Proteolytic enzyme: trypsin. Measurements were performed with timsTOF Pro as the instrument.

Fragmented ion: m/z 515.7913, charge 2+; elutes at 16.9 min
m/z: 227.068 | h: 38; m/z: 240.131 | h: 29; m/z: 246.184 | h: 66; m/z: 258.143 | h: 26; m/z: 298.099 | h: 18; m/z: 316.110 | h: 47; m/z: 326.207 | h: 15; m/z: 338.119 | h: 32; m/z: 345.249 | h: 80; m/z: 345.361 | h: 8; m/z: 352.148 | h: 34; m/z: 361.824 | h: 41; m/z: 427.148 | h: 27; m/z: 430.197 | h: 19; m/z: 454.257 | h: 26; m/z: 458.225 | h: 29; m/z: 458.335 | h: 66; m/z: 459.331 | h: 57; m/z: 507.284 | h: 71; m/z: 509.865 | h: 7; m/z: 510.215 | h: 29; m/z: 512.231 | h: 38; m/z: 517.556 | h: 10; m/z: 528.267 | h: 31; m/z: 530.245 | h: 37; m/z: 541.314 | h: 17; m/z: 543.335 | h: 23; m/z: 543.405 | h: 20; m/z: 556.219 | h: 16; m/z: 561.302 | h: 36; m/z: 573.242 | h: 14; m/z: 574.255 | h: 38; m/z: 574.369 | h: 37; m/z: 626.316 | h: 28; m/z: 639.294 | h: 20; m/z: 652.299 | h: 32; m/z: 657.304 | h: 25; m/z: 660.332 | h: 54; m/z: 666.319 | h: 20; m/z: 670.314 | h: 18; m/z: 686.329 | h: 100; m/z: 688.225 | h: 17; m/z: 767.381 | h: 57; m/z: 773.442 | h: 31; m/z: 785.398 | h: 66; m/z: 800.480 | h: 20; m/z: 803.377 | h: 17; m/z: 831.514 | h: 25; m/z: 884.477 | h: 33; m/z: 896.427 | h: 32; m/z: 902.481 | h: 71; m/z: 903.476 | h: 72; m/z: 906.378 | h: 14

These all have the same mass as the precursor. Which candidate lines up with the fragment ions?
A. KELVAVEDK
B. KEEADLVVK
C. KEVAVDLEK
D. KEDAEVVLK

B, that is, KEEADLVVK.

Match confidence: 99%
Peak annotations: b2-18 (240.131) | y2 (246.184) | b2 (258.143) | y3 (345.249) | b4 (458.225) | y4 (458.335) | precursor-17^2+ (507.284) | b5-17 (556.219) | b5 (573.242) | b6 (686.329) | b7-18 (767.381) | y7 (773.442) | b7 (785.398) | b8 (884.477) | y8 (902.481)